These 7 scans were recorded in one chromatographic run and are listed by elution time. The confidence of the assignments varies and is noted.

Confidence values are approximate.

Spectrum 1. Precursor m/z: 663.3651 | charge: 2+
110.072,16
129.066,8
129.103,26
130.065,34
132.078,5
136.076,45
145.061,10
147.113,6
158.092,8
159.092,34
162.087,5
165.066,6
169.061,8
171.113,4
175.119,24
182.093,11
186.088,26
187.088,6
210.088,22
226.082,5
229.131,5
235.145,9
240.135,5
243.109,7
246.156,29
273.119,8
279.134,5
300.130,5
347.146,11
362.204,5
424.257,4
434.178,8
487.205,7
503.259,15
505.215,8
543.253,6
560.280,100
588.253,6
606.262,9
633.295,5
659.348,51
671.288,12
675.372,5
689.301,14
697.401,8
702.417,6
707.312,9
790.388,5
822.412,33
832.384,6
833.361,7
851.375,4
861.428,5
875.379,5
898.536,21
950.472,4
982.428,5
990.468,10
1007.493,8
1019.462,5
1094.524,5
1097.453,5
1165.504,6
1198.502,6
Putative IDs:
1) GQNQPVLNITNK [probable]
Fragment annotation: 129.103 (y1-H2O); 147.113 (y1); 158.092 (a2); 169.061 (b2-NH3); 186.088 (b2); 300.130 (b3); 362.204 (y3); 702.417 (y6); 898.536 (y8)

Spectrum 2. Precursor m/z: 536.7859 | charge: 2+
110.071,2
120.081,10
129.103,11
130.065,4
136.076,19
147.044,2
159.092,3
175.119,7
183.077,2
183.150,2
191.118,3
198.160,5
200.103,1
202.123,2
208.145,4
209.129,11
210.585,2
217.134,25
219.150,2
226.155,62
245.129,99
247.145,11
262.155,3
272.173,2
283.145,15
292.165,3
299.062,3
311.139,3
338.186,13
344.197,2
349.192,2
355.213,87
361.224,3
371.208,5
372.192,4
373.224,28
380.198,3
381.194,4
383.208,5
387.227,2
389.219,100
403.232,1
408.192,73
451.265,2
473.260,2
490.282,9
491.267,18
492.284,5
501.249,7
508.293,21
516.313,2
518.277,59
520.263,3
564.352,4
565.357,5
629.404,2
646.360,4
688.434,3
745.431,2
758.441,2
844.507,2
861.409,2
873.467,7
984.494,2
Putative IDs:
1) KPSEELVDR [possible]
Fragment annotation: 175.119 (y1); 198.160 (a2); 208.145 (b2-H2O); 209.129 (b2-NH3); 226.155 (b2); 371.208 (y3-H2O); 372.192 (y3-NH3); 383.208 (b7-H2O++); 389.219 (y3)

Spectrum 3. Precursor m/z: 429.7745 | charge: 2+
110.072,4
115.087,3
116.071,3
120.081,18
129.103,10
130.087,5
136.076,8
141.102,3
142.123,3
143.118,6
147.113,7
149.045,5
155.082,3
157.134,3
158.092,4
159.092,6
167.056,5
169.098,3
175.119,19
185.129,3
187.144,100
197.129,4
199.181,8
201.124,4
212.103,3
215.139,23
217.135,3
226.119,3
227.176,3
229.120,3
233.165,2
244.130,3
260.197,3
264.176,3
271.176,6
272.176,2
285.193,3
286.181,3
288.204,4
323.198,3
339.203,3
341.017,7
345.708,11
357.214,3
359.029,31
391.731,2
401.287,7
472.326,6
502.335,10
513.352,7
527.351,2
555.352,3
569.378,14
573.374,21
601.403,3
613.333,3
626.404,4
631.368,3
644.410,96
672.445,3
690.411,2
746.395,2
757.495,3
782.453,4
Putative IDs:
1) KEVLTLR [likely]
2) VEKTLLR [unlikely]
Different peptides fit this precursor.
Fragment annotation (top candidate): 158.092 (y1-NH3); 175.119 (y1); 271.176 (y2-NH3); 288.204 (y2); 339.203 (b3-H2O); 357.214 (b3); 502.335 (y4); 601.403 (y5)

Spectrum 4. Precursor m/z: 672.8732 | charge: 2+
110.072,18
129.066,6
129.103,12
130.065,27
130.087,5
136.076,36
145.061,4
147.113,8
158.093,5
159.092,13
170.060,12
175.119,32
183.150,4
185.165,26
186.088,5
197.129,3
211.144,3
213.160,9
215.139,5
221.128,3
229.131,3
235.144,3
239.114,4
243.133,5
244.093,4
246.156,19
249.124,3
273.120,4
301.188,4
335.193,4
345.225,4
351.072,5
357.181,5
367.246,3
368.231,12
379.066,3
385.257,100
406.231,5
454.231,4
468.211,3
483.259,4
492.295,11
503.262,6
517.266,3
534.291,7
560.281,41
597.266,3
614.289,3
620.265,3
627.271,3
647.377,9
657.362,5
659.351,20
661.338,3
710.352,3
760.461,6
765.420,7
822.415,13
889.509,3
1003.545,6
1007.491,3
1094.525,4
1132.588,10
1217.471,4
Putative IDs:
1) VIENELIQASTK [confident]
Fragment annotation: 129.103 (y1-H2O); 130.087 (y1-NH3); 147.113 (y1); 185.165 (a2); 213.160 (b2); 335.193 (y3); 406.231 (y4); 517.266 (y5-NH3); 534.291 (y5); 647.377 (y6); 760.461 (y7); 889.509 (y8); 1003.545 (y9); 1132.588 (y10)

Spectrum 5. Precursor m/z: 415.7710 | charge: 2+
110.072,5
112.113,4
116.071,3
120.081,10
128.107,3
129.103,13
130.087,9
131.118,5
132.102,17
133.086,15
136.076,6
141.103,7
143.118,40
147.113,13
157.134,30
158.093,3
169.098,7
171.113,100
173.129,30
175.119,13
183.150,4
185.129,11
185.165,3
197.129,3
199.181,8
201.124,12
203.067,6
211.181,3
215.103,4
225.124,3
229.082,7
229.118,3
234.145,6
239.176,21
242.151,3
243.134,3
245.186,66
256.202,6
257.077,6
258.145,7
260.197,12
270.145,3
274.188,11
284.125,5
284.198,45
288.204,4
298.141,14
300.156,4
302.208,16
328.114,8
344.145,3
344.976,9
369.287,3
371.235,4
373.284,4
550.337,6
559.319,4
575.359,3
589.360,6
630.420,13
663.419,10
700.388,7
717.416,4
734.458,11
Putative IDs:
1) KLESLLK [likely]
2) SLSGLILK [unlikely]
Different peptides fit this precursor.
Fragment annotation (top candidate): 129.103 (y1-H2O); 130.087 (y1-NH3); 147.113 (y1); 260.197 (y2); 371.235 (b3); 373.284 (y3); 589.360 (y5)

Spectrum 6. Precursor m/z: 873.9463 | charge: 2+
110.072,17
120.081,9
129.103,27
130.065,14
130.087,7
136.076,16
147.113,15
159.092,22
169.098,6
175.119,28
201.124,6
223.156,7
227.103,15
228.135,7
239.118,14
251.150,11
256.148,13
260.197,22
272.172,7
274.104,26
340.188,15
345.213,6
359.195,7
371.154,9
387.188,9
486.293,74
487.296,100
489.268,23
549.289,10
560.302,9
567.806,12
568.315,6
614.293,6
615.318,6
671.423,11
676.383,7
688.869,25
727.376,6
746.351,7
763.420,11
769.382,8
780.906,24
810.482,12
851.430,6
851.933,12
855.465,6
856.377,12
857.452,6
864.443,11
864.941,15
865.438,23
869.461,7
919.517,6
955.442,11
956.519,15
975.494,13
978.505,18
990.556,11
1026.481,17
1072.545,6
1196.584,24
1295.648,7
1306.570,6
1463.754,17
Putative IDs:
1) WPPLVNDDIHAPGTSK [probable]
Fragment annotation: 110.072 (imm. H); 129.103 (y1-H2O); 130.087 (y1-NH3); 147.113 (y1); 159.092 (imm. W); 256.148 (a2); 489.268 (y5); 560.302 (y6); 780.906 (y15++); 864.941 (p-H2O++); 865.438 (p-NH3++); 1463.754 (y14)

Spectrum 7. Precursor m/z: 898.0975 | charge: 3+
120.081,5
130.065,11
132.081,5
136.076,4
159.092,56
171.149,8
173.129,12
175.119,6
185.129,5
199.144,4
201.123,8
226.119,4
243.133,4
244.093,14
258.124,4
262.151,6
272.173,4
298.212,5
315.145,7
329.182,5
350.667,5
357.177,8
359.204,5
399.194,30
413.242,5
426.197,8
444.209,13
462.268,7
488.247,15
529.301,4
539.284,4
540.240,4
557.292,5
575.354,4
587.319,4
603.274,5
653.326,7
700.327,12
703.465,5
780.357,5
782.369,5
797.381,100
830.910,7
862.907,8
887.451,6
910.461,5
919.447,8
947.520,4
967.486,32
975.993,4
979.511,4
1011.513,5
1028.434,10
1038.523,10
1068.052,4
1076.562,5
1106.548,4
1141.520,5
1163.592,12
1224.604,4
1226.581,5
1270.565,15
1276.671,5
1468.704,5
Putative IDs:
1) VVPGAAENIEDMLEWAGIPPDESPR [probable]
Fragment annotation: 159.092 (imm. W); 171.149 (a2); 175.119 (y1); 199.144 (b2); 226.119 (internal PGA); 243.133 (internal IE); 244.093 (internal EN); 258.124 (internal WA); 272.173 (y2); 315.145 (internal WAG); 350.667 (y6++); 357.177 (internal ENI); 359.204 (y3); 399.194 (y7++); 426.197 (internal PGAAE); 488.247 (y4); 540.240 (internal PGAAEN); 603.274 (y5); 700.327 (y6); 780.357 (y7-NH3); 797.381 (y7); 910.461 (y8); 967.486 (y9); 1038.523 (y10); 1224.604 (y11); 1226.581 (b12); 1468.704 (b14)
Apparently also in the isolation window: SLQDIIAILGM[Oxidation]DELSEEDKLTVSR/3 at m/z 897.80, with 201.123 (b2); 262.151 (y2); 329.182 (b3); 444.209 (b4); 462.268 (y4); 557.292 (b5); 575.354 (y5); 947.520 (y8); 1076.562 (y9); 1163.592 (y10); 1276.671 (y11)

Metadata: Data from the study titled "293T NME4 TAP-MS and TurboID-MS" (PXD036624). Organism: Homo sapiens. Conditions of this sample: strain: HEK293T; material: cells; treatment: bait: NME4. Protease for the digest: trypsin. For these measurements the instrument was Q Exactive HF and fragmentation was done by HCD.